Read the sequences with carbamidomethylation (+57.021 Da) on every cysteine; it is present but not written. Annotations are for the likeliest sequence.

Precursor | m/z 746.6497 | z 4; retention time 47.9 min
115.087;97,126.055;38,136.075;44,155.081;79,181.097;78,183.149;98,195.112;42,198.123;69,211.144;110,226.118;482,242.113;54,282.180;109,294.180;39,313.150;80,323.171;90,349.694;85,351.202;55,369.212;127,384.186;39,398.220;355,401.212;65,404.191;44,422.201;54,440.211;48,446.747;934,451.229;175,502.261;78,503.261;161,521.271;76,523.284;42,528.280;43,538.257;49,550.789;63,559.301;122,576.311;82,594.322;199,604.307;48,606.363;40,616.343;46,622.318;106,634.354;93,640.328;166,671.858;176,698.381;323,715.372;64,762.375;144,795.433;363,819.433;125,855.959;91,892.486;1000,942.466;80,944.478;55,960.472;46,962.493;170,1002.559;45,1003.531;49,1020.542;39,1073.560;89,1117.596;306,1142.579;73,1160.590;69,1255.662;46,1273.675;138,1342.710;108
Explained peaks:
int PG: 155.08
int LP-CO: 183.15
int PP: 195.11
int PQ-CO: 198.12
int LP: 211.14
int PQ: 226.12
int SPG: 242.11
int PLA: 282.18
int PPV: 294.18
int ASPG: 313.15
int PQP: 323.17
y6++: 349.69
int PLAS: 369.21
y3-NH3: 384.19
y7++: 398.22
y3: 401.21
int PGPST: 440.21
y8++: 446.75
int PGAPQ: 451.23
y4: 502.26
b6-H2O: 521.27
int PLASPG: 523.28
y10-NH3++: 550.79
y10++: 559.30
int PQPPPV: 616.34
b7-H2O: 622.32
b7: 640.33
y13++: 671.86
y6: 698.38
y14++: 715.37
y7: 795.43
y17++: 855.96
y8: 892.49
b11-H2O: 944.48
b11: 962.49
y9: 1020.54
y10: 1117.60
b13-H2O: 1142.58
b13: 1160.59
b14-H2O: 1255.66
b14: 1273.68
y13: 1342.71
Top candidate: LSPGPSTPPGAPTLPLASPGAPQPPPVTPER 90%
Modifications: none
Chemical formula: C135H215N35O41
Bonds covered: 13 of 30
Protein match: von Willebrand factor C and EGF domain-containing protein (VWCE, Q96DN2)
Precursor neutral mass: 2982.570 Da
Order taken from the database: L1-T7, P8-A11, P12-T13, P15-A17, P19-A21, P26-V27, P29-R31

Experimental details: The specimen is from Homo sapiens. Digestion was done with trypsin. Peptides were fragmented with HCD.